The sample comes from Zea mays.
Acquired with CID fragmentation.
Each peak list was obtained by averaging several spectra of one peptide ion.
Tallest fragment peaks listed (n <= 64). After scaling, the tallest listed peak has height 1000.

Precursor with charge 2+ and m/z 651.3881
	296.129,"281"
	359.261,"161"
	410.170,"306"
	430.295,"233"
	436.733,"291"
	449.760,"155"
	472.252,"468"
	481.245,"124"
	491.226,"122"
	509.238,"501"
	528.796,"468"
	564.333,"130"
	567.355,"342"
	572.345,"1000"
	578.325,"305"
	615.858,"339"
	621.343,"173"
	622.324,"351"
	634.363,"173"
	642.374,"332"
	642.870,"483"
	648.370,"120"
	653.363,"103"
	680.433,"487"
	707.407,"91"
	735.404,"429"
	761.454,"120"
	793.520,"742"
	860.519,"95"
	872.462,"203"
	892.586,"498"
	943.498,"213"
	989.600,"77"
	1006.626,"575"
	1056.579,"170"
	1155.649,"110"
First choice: ASHNVLLHALVK
Match confidence: 0.99
Runners-up: none found
PTMs: none | Explained intensity: 90% | Backbone bonds with an ion: 11 of 11
Peaks accounted for: 572.35 is y10++; 793.52 is y7; 1006.63 is y9; 509.24 is b5; 892.59 is y8; 680.43 is y6; 642.87 is p-NH3++; 472.25 is b9++; 528.80 is b10++; 735.40 is b7; 622.32 is b6; 567.36 is y5; 615.86 is y11++; 642.37 is p-H2O++; 410.17 is b4; 578.33 is b11++; 436.73 is b8++; 296.13 is b3; 430.30 is y4; 943.50 is b9; 872.46 is b8; 1056.58 is b10; 359.26 is y3; 481.25 is a5; 491.23 is b5-H2O; 1155.65 is b11; 707.41 is a7; 989.60 is y9-NH3